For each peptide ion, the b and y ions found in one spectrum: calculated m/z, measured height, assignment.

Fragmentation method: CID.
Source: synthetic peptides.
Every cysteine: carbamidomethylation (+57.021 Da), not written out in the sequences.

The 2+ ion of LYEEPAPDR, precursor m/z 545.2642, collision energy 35
(175.1190 225) (y1)
(229.6215 8) (y4²⁺)
(277.1547 2861) (b2)
(278.1479 517) (y5²⁺)
(290.1459 39) (y2)
(387.1987 1089) (y3)
(406.1973 1466) (b3)
(407.1905 543) (y7²⁺)
(458.2358 358) (y4)
(488.7222 497) (y8²⁺)
(535.2399 7055) (b4)
(555.2885 9999) (y5)
(632.2926 155) (b5)
(684.3311 2323) (y6)
(703.3297 704) (b6)
(800.3825 60) (b7)
(813.3737 5283) (y7)
(915.4094 214) (b8)
(976.4371 182) (y8)

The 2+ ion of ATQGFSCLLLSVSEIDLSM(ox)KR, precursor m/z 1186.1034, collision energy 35
(358.1721 112) (b4)
(450.2493 303) (y3)
(505.2405 274) (b5)
(537.2814 624) (y4)
(592.2725 348) (b6)
(597.3134 156) (y10²⁺)
(650.3654 2529) (y5)
(697.3714 104) (y12²⁺)
(752.3032 256) (b7)
(765.3923 2475) (y6)
(810.4554 649) (y14²⁺)
(865.3873 705) (b8)
(878.4764 1986) (y7)
(890.4708 626) (y15²⁺)
(933.9868 1349) (y16²⁺)
(978.4713 1463) (b9)
(1007.5190 3908) (y8)
(1007.5210 3908) (y17²⁺)
(1036.0317 3410) (y18²⁺)
(1091.5554 2259) (b10)
(1094.5510 7826) (y9)
(1099.0476 1344) (b20²⁺)
(1100.0610 812) (y19²⁺)
(1150.5848 934) (y20²⁺)
(1193.6195 1572) (y10)
(1277.6559 341) (b12)
(1280.6515 9999) (y11)
(1364.6879 401) (b13)
(1393.7356 6562) (y12)
(1493.7305 708) (b14)
(1506.8196 3681) (y13)
(1606.8146 630) (b15)
(1619.9037 1584) (y14)
(1721.8414 1327) (b16)
(1779.9343 475) (y15)
(1834.9255 401) (b17)
(1866.9663 869) (y16)
(1921.9575 218) (b18)

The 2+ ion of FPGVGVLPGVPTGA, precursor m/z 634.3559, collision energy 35
(245.1284 3) (b2)
(248.1241 132) (y3)
(302.1499 8) (b3)
(345.1768 6098) (y4)
(401.2183 26) (b4)
(444.2453 46) (y5)
(458.2398 10) (b5)
(501.2667 57) (y6)
(557.3082 799) (b6)
(598.3195 3825) (y7)
(670.3923 4077) (b7)
(711.4036 808) (y8)
(767.4450 68) (b8)
(810.4720 26) (y9)
(824.4665 69) (b9)
(867.4935 77) (y10)
(923.5349 9999) (b10)
(966.5618 8) (y11)
(1020.5877 34) (b11)
(1023.5833 3) (y12)
(1120.6361 58) (y13)
(1121.6354 225) (b12)
(1178.6569 17) (b13)

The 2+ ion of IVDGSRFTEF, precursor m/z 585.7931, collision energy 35
(166.0863 111) (y1)
(213.1598 2534) (b2)
(295.1288 608) (y2)
(328.1867 822) (b3)
(385.2082 113) (b4)
(388.2085 29) (b7²⁺)
(393.6927 10) (y6²⁺)
(396.1765 421) (y3)
(422.2034 29) (y7²⁺)
(438.7323 109) (b8²⁺)
(472.2402 270) (b5)
(479.7169 576) (y8²⁺)
(503.2536 5214) (b9²⁺)
(529.2511 351) (y9²⁺)
(543.2449 665) (y4)
(628.3413 936) (b6)
(699.3461 422) (y5)
(775.4097 1045) (b7)
(786.3781 424) (y6)
(843.3995 1384) (y7)
(876.4574 2519) (b8)
(958.4265 9999) (y8)
(1005.5000 3281) (b9)
(1057.4949 420) (y9)